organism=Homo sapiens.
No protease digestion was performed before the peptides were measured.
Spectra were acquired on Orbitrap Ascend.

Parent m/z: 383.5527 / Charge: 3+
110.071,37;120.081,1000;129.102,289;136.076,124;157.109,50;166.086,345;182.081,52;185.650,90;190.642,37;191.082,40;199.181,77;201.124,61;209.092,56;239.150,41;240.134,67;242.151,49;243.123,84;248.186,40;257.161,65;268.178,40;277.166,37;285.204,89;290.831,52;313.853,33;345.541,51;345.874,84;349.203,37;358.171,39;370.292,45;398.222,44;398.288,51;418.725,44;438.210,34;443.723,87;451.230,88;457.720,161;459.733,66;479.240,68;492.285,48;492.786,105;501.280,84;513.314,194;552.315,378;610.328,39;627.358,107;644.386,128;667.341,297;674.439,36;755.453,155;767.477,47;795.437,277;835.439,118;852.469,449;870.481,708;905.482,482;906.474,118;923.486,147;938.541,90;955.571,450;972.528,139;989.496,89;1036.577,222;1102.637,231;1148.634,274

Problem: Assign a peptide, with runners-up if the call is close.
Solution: RKLDNKDLF (secure, 99%)

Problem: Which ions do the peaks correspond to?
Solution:
- immonium F, 120.081
- y1+, 166.086
- b3-H2O++, 190.642
- b4++, 257.161
- b2-NH3+, 268.178
- b2+, 285.204
- int(DNK), 358.171
- a3+, 370.292
- b3+, 398.288
- b8++, 492.285
- b4+, 513.314
- b5-NH3+, 610.328
- b5+, 627.358
- b6+, 755.453
- b7-H2O+, 852.469
- b7+, 870.481